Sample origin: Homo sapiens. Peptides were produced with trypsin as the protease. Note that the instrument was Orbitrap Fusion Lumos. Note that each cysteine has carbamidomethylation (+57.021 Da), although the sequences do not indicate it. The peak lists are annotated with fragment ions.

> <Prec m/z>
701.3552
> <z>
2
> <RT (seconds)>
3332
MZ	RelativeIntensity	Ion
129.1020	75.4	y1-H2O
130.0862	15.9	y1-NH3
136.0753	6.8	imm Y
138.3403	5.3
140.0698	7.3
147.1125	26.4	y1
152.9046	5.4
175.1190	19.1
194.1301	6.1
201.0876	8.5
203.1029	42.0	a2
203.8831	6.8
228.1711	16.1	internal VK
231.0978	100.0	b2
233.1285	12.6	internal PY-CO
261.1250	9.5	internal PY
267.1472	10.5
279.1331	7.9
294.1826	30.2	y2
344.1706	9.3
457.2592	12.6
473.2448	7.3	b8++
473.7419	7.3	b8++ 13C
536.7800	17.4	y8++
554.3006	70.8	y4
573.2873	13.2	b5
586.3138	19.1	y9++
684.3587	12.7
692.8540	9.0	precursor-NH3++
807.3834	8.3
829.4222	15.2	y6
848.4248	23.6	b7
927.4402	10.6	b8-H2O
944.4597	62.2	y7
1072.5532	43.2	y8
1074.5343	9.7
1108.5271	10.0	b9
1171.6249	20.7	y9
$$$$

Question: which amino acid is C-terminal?
Lysine, i.e. K.

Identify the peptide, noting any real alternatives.
TEVKDFQPYFK (confident)

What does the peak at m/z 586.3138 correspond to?
At m/z 586.3138: y9++, corresponding to the last 9 residues (VKDFQPYFK), charge 2+.

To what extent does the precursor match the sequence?
Calculation gives m/z 701.3561, hence an error of -1.3 ppm.

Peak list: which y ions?
y1, y2, y4, y6, y7, y8 and y9.